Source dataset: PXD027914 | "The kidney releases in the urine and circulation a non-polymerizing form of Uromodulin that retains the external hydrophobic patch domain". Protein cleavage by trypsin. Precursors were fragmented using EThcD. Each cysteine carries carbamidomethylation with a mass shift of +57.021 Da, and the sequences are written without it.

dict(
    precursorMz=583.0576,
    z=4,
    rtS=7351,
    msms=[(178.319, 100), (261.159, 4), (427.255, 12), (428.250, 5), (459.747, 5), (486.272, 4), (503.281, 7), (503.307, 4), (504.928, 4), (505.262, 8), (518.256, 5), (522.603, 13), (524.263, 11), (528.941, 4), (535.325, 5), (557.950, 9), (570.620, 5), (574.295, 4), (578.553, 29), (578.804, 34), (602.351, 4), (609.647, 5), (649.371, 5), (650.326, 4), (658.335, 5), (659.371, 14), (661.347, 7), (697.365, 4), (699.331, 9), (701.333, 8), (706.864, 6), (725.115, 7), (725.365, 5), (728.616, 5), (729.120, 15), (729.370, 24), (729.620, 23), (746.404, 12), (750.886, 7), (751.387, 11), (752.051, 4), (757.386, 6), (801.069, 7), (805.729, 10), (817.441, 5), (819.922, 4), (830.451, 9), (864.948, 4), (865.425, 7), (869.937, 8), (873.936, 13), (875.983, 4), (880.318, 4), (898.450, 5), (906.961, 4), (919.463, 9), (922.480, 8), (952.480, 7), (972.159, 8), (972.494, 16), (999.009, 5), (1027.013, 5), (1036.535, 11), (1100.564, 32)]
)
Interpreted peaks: [(503.281, "y4"), (602.351, "y5 +V"), (659.371, "y6 +G"), (746.404, "y7 +S"), (817.441, "y8 +A"), (459.747, "y9++ +T"), (750.886, "z15++"), (869.937, "z17++ +TH"), (898.450, "z18++ +G"), (1027.013, "z21++ +GSI"), (261.159, "b2 +LF"), (535.325, "c5"), (830.451, "c8 +GTH"), (658.335, "c13++"), (922.480, "c19++"), (1036.535, "c21++ +EV"), (1100.564, "c22++ +Q"), (729.370, "y7-NH3"), (697.365, "b14-H2O++"), (578.553, "precursor-H2O++++"), (578.804, "precursor-NH3++++"), (751.387, "z15++ iso1")]
Proposed peptide: LFGSIGTHDIADALTASGVEVQK
How sure: firm, 99%
Molecular formula: C102H165N27O35
Precursor mass error: +2.2 ppm
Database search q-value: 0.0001
Residues the ladder does not order: L1-F2, G3-I5, T7-H8, D9-A13, E20-V21